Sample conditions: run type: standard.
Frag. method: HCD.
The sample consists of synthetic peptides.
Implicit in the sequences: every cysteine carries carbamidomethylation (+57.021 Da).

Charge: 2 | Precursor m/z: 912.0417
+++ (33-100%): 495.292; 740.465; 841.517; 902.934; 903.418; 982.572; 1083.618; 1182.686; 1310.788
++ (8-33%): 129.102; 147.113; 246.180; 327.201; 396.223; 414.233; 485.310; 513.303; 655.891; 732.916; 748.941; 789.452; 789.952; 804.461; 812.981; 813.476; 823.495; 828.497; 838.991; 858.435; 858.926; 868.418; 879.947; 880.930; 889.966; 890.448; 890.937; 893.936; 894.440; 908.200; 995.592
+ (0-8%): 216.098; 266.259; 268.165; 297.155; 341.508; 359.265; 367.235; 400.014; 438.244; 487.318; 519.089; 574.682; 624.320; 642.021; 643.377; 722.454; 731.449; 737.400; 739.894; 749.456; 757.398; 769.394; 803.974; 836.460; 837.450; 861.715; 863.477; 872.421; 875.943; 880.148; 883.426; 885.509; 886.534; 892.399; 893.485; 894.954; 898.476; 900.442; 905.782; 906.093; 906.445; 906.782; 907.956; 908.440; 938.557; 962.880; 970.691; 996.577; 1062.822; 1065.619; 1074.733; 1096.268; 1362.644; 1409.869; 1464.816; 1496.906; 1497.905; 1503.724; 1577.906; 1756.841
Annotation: y1 +K = 147.11 | y2 +V = 246.18 | y3 +I = 359.27 | y4 +Q = 487.32 | y6 +PF = 731.45 | y7 +P = 828.50 | y8 +G = 885.51 | y9 +P = 982.57 | y10 +T = 1083.62 | y11 +V = 1182.69 | y12 +K = 1310.79 | y12 2+ = 655.89 | y13 +V = 1409.87 | y14 +S = 1496.91 | y14 2+ = 748.94 | y15 2+ +Q = 812.98 | b3 +VVQ = 327.20 | b4 +S = 414.23 | b5 +V = 513.30 | b7 +KV = 740.47 | b8 +T = 841.52 | b9 +P = 938.56 | b10 +G = 995.59 | b14 = 1464.82 | b14 2+ = 732.92 | b15 +I = 1577.91 | b15 2+ = 789.45 | b16 2+ +V = 838.99 | y1-H2O = 129.10 | y10-H2O = 1065.62 | y15-H2O 2+ = 803.97 | y15-NH3 2+ = 804.46 | b4-H2O = 396.22 | b5-H2O = 495.29 | b7-H2O = 722.45 | b8-H2O = 823.50 | a5 = 485.31 | internal QS = 216.10 | b15 2+ isotope = 789.95 | y15 2+ isotope = 813.48 | y14 isotope = 1497.91
Best match: VVQSVKVTPGPPFQIVK, 99%
Modified residues: none
Formula: C86H143N21O22
Calculated monoisotopic mass: 1822.0717 Da
Matched intensity: 61%
Residues the ladder does not order: P12-F13